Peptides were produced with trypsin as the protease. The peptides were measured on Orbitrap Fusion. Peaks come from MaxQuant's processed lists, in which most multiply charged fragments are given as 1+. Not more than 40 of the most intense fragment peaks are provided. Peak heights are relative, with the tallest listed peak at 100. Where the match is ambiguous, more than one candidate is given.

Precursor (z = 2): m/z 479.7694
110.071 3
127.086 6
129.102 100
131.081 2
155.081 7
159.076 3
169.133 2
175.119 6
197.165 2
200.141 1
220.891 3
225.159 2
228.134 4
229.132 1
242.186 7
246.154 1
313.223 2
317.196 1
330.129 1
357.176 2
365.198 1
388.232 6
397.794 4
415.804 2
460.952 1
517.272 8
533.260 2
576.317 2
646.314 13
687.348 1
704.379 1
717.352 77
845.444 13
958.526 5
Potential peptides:
1) LKAEEAAAR - near certain, 99%
Mods: none; Molecular formula: C40H71N13O14; Calculated mass: 957.5243 Da; Precursor error: -0.1 ppm; Share of listed intensity explained: 49%; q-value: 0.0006; Observed mass: 957.524 Da; Order taken from the database: none
Annotation:
175.12  y1
246.15  y2
317.20  y3
388.23  y4
517.27  y5
646.31  y6
717.35  y7
845.44  y8
242.19  b2
313.22  b3
229.13  y2-NH3
225.16  b2-NH3
958.53  prec
200.14  int KA
330.13  int AEE